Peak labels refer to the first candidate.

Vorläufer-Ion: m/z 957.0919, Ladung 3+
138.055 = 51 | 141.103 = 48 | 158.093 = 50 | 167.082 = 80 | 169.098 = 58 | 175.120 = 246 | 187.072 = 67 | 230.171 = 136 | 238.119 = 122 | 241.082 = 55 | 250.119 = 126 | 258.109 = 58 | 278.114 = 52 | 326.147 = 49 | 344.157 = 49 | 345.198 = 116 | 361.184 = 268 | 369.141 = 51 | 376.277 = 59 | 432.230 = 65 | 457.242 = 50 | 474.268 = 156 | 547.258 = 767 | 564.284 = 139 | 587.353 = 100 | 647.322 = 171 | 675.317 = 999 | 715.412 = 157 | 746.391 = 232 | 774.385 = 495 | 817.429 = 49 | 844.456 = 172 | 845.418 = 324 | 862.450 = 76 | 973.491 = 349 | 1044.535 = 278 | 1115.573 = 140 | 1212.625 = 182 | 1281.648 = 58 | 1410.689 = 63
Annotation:
175.120 y1 +R
361.184 y3 +GE
474.268 y4 +L
587.353 y5 +L
715.412 y6 +Q
844.456 y7 +E
1044.535 y9 +AE
1115.573 y10 +A
1212.625 y11 +P
345.198 b1 +[TMT6plex]-D
432.230 b2 +S
547.258 b3 +D
675.317 b4 +Q
774.385 b5 +V
845.418 b6 +A
973.491 b7 +Q
158.093 y1-NH3
344.157 y3-NH3
457.242 y4-NH3
1281.648 y12-H3PO4
1410.689 y13-H3PO4
647.322 a4
746.391 a5
817.429 a6
141.103 int(PA-CO)
169.098 int(PA)
187.072 int(GE)
258.109 int(EQ)
230.171 intact tag
Matches:
1. [TMT6plex]-DSDQVAQSDGEES[Phospho]PAAEEQLLGER	95%
2. [TMT6plex]-DSDQVAQS[Phospho]DGEESPAAEEQLLGER	5%
Modifications: a TMT 6/10/11-plex tag on the N-terminus and phosphorylation on S13; Precursor mass error: +1.3 ppm; Cleavages seen: 16 of 23; Protein match: Protein transport protein Sec31A (Sec31a, Q3UPL0); Organism: Mus musculus

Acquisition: The biological material was derived from Mus musculus. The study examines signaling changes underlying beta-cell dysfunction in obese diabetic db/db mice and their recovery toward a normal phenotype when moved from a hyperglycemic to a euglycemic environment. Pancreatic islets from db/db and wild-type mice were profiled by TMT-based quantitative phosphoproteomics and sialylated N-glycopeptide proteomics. Conditions of this sample: strain: C57BL/6J; material: pancreatic islets.